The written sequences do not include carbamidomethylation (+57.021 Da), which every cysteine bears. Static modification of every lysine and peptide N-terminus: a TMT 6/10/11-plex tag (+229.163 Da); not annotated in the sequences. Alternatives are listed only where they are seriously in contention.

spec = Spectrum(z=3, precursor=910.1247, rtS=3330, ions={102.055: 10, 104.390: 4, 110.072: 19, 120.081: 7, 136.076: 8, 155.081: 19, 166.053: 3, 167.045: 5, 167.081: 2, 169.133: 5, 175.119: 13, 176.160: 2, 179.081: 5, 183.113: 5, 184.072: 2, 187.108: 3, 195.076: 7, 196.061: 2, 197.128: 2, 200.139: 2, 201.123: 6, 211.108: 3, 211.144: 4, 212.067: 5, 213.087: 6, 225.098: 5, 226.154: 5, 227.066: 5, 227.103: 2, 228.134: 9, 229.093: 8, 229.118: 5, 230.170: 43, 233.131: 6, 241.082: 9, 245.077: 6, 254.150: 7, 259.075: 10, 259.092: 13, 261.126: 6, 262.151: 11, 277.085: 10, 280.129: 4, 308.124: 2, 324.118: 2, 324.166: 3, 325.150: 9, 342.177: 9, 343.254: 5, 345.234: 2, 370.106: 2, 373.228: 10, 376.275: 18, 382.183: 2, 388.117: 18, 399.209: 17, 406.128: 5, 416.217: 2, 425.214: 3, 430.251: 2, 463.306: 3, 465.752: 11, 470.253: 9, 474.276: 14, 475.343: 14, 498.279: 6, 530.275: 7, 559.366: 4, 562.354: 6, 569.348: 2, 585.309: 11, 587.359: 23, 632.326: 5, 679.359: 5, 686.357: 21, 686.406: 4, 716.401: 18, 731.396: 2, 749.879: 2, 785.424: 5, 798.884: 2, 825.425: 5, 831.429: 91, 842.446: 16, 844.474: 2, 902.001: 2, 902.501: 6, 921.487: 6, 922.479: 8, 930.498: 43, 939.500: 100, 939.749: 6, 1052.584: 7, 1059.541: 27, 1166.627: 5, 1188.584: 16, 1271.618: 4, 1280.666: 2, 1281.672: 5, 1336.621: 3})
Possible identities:
1. E(+14.02)TIEDVEEM(+15.99)LNNLPGVTSVHSR (confidence 0.90)
Calculated monoisotopic mass: 2727.3588 Da; Error: -2.4 ppm; Intensity explained: 80%; Cleavages seen: 20 of 21; Taxon: Mus musculus; Precursor neutral mass: 2727.352 Da; Order taken from the database: M9-L10
Fragment ions:
- 102.055: immonium E
- 110.072: immonium H
- 155.081: int(PG)
- 175.119: y1
- 183.113: int(VT-H2O)
- 187.108: int(SV)
- 200.139: int(LN-CO)
- 201.123: int(VT)
- 211.108: int(VE-H2O)
- 211.144: int(LP)
- 225.098: int(HS)
- 227.066: int(ED-H2O)
- 228.134: int(LN)
- 229.093: int(NN)
- 229.118: int(VE)
- 230.170: intact tag
- 233.131: int(M(+15.99)L-CO)
- 241.082: int(EE-H2O)
- 245.077: int(ED)
- 254.150: int(PGV)
- 259.075: int(EM(+15.99)-H2O)
- 259.092: int(EE)
- 261.126: int(M(+15.99)L)
- 262.151: y2
- 277.085: int(EM(+15.99))
- 324.166: int(SVH)
- 342.177: int(LNN)
- 345.234: a1
- 373.228: b1
- 382.183: y3-NH3
- 388.117: int(EEM(+15.99)-H2O)
- 399.209: y3
- 406.128: int(EEM(+15.99))
- 425.214: int(TSVH)
- 470.253: y9 2+
- 474.276: b2
- 498.279: y4
- 559.366: a3
- 569.348: b3-H2O
- 585.309: y5
- 587.359: b3
- 632.326: y12-NH3 2+
- 686.357: y6
- 716.401: b4
- 785.424: y7
- 825.425: y8-NH3
- 831.429: b5
- 842.446: y8
- 902.501: a6
- 921.487: y9-H2O
- 922.479: y9-NH3
- 930.498: b6
- 939.500: y9
- 1052.584: y10
- 1059.541: b7
- 1166.627: y11
- 1188.584: b8
- 1271.618: b9-CH4SO
- 1280.666: y12

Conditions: Sample from Mus musculus. Recorded for this sample: strain: C57BL/6 background; material: tibialis anterior muscle; health: mixed: healthy and Duchenne muscular dystrophy models; multiplexed genotypes: wild type, mdx, mdx52 (3 mice each); fraction: IEF fraction 50. Proteolytic enzyme: trypsin. For these measurements the instrument was Q Exactive and fragmentation was done by HCD.